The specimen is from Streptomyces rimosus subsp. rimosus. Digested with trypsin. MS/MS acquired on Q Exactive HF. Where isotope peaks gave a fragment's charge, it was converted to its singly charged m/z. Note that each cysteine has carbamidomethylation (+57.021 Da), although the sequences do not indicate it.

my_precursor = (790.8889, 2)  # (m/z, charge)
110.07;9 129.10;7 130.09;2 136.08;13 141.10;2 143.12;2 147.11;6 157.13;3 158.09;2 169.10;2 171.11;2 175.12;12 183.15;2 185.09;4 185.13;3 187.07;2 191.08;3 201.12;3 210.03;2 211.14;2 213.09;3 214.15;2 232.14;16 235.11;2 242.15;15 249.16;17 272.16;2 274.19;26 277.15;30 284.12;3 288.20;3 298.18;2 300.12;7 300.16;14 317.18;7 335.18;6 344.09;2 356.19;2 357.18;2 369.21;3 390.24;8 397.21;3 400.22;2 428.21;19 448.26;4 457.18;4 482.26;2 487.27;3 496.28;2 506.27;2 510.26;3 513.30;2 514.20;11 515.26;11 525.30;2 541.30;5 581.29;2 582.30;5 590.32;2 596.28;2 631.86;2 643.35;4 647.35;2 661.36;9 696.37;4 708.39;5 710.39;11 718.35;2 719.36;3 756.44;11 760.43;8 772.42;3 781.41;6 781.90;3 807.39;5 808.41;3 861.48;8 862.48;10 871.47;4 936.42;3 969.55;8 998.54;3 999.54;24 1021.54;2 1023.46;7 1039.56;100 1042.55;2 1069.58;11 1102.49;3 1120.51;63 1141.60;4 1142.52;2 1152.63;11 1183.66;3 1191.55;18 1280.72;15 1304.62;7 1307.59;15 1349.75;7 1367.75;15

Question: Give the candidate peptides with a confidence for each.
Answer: YLIAPSECSSNLAR (prob. 99%)

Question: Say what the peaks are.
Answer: Imm-Y at 136.08; y1-NH3 at 158.09; y1 at 175.12; a2 at 249.16; b2 at 277.15; internal IAPS at 369.21; b3 at 390.24; y11 2+ at 596.28; y6 at 647.35; y7 at 807.39; y8 at 936.42; y9 at 1023.46; y10-H2O at 1102.49; y10 at 1120.51; y11 at 1191.55; y12 at 1304.62

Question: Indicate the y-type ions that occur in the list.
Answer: y1, y6, y7, y8, y9, y10, y11 and y12.

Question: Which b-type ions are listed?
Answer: b2 and b3.